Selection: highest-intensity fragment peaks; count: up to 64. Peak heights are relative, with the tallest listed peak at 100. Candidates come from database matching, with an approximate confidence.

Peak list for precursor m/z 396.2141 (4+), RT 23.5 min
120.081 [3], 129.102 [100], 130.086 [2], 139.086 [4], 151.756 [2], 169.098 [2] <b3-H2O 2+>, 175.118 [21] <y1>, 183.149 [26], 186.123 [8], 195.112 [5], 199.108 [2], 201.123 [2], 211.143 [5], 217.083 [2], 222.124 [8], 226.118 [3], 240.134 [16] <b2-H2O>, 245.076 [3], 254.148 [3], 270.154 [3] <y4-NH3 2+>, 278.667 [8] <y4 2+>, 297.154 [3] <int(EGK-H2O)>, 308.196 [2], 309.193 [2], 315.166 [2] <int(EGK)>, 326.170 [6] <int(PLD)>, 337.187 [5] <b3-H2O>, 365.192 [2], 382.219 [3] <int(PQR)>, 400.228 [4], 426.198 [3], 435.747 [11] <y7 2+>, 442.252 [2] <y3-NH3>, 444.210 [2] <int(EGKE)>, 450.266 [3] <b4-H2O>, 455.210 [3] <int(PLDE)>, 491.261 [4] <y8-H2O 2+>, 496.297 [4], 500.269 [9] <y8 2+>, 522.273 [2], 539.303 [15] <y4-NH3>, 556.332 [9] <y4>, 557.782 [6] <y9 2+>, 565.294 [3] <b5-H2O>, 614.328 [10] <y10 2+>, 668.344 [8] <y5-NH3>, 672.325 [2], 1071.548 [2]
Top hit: EKPLDEGKEPQRR
Match probability: 99%
PTMs: none | Molecular formula: C66H112N22O23 | Precursor mass error: +0.1 ppm | Matched intensity: 44% | Bonds covered: 6 of 12 | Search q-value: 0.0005 | Precursor neutral mass: 1580.827 Da | Order not fixed by the main ion series: E1-P3, G7-E9, P10-R12

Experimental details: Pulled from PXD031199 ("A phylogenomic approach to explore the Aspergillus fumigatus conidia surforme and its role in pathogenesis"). Sample conditions: material: conidial surface peptides (trypsin shaving); medium: potato dextrose agar. The digest was prepared with trypsin. Measured on Q Exactive HF.